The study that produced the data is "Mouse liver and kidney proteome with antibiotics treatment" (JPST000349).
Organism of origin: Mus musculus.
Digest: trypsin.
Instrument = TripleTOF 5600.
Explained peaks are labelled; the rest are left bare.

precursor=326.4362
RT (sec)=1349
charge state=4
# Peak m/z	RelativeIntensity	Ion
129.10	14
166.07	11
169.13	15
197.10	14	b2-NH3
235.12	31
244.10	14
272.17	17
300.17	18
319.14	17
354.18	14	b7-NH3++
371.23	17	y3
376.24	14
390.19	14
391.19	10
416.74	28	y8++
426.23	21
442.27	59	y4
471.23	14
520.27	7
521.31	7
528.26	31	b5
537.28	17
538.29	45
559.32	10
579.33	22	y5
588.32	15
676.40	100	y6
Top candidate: GRWAGVPHAPVR
Confidence in the match: 99%
Modified residues: none
Monoisotopic mass: 1301.7105 Da
Precursor mass error: +4.0 ppm
Bonds covered: 6 of 11
Protein: Urocanate hydratase (Uroc1, Q8VC12)
Residues: 21-32
Protein's organism: Mus musculus
Neutral mass: 1301.716 Da